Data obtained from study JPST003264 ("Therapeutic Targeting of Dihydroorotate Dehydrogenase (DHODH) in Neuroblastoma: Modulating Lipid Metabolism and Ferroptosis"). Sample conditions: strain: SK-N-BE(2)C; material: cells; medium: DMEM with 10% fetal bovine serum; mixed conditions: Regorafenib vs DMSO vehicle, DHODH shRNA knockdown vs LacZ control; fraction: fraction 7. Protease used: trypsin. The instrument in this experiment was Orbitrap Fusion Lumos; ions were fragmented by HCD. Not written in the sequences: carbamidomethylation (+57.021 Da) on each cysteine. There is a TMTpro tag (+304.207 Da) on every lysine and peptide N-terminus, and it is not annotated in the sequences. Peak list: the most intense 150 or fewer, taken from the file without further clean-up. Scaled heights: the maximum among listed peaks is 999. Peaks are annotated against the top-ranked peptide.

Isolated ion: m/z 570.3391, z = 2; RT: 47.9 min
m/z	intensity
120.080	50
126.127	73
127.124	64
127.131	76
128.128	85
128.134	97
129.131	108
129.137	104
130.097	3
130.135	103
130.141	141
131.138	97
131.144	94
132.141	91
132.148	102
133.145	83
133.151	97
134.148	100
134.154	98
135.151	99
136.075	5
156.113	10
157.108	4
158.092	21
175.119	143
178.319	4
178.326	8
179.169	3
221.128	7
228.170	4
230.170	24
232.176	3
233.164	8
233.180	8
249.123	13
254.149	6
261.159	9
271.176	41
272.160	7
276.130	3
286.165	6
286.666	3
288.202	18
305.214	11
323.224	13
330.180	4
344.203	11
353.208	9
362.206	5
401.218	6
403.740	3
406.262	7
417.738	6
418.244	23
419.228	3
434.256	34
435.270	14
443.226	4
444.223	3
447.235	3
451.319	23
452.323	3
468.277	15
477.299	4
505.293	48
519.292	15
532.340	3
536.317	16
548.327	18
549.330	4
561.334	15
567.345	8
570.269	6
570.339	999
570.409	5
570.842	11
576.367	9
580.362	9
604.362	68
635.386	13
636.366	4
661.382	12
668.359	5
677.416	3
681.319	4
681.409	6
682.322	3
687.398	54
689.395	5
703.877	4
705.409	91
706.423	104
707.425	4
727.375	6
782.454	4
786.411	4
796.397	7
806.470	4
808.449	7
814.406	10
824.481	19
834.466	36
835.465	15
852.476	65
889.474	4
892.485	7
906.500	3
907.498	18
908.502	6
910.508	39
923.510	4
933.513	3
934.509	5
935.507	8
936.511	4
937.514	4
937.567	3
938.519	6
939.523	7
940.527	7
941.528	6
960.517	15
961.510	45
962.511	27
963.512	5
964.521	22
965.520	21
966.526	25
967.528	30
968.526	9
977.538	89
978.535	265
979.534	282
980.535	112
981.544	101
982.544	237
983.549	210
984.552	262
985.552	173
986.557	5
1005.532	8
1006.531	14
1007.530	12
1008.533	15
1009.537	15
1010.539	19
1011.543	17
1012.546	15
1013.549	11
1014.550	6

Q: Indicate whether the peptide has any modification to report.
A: No modifications to list.

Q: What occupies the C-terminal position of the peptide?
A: R, arginine.

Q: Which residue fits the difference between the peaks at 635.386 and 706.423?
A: The gap equals 71.037 and corresponds to alanine (A), which has a residue mass of 71.037.

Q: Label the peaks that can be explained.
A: 175.119 = y1 +R, 288.202 = y2 +L, 435.270 = y3 +F, 536.317 = y4 +T, 635.386 = y5 +V, 706.423 = y6 +A, 434.256 = b1 +E, 505.293 = b2 +A, 604.362 = b3 +V, 705.409 = b4 +T, 852.476 = b5 +F, 157.108 = y1-H2O, 158.092 = y1-NH3, 271.176 = y2-NH3, 418.244 = y3-NH3, 519.292 = y4-NH3, 689.395 = y6-NH3, 687.398 = b4-H2O, 834.466 = b5-H2O, 406.262 = a1, 477.299 = a2, 576.367 = a3, 677.416 = a4, 824.481 = a5, 561.334 = precursor-H2O++, 570.339 = precursor++, 254.149 = AVT-H2O internal, 272.160 = AVT internal, 362.206 = TFL internal, 419.228 = AVTF internal, 120.080 = imm. F, 305.214 = whole tag, 126.127 = tag reporter, 127.124 = tag reporter, 127.131 = tag reporter, 128.128 = tag reporter, 128.134 = tag reporter, 129.131 = tag reporter, 129.137 = tag reporter, 130.135 = tag reporter, 130.141 = tag reporter, 131.138 = tag reporter, 131.144 = tag reporter, 132.141 = tag reporter, 132.148 = tag reporter, 133.145 = tag reporter, 133.151 = tag reporter, 134.148 = tag reporter, 134.154 = tag reporter, 135.151 = tag reporter, 570.842 = precursor++ M+1, 707.425 = y6 M+1, 835.465 = b5-H2O M+1

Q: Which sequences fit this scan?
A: EAVTFLR, confident

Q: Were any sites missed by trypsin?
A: Zero.

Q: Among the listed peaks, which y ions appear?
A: y1, y2, y3, y4, y5 and y6.

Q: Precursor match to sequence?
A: m/z calculated: 570.3408. Resulting error: -3.0 ppm.

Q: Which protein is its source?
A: Dihydrolipoyllysine-residue succinyltransferase component of 2-oxoglutarate dehydrogenase complex, mitochondrial (DLST, P36957), residues 431 to 437.